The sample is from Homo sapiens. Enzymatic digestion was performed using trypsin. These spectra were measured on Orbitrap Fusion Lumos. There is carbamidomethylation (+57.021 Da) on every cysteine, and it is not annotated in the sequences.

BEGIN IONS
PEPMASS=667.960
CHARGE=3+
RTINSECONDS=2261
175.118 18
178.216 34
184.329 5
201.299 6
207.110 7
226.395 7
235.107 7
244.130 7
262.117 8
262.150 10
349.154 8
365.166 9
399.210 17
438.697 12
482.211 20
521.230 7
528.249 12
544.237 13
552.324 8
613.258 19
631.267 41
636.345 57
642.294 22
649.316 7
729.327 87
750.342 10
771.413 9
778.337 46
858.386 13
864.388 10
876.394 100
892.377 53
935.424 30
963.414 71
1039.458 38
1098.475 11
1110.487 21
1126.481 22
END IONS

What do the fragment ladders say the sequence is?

A precursor at m/z 667.960 with charge 3+ means a neutral mass of 2000.858 Da.

The y series goes from the C-terminus, and its starting value is water plus a proton (19.018):
y1 175.118: +156.100 = R
y2 262.150: +87.032 = S
y3 399.210: +137.060 = H
y4 528.249: +129.039 = E
y5 642.294: +114.045 = N
y6 729.327: +87.033 = S
y7 876.394: +147.067 = F
y8 1039.458: +163.064 = Y
y9 1110.487: +71.029 = A
Mass difference, last y ion to MH+: 891.38 = a gap (residues unknown)

b ladder from the N-terminus, baseline proton = 1.007:
b(n) 544.237: +543.230 = a gap (residues unknown)
b(n) 631.267: +87.030 = S
b(n) 778.337: +147.070 = F
b(n) 892.377: +114.040 = N
b(n) 963.414: +71.037 = A
b(n) 1126.481: +163.067 = Y

Reading, N- to C-terminus: [543.230 Da]SFNAYFSNEHSR (unresolved stretches are given as masses).

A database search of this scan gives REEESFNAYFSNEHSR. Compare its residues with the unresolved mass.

543.230: REEE, 543.229 by calculation
The whole peptide comes to 2000.861 Da, against 2000.858 measured.

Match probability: 0.99
What each peak is: 175.118 y1 | 235.107 SF internal | 262.117 FN internal | 262.150 y2 | 365.166 y6++ | 399.210 y3 | 438.697 y7++ | 482.211 b8++ | 528.249 y4 | 544.237 b4 | 613.258 b5-H2O | 631.267 b5 | 642.294 y5 | 729.327 y6 | 750.342 a6 | 778.337 b6 | 858.386 y7-H2O | 864.388 a7 | 876.394 y7 | 892.377 b7 | 935.424 a8 | 963.414 b8 | 1039.458 y8 | 1110.487 y9 | 1126.481 b9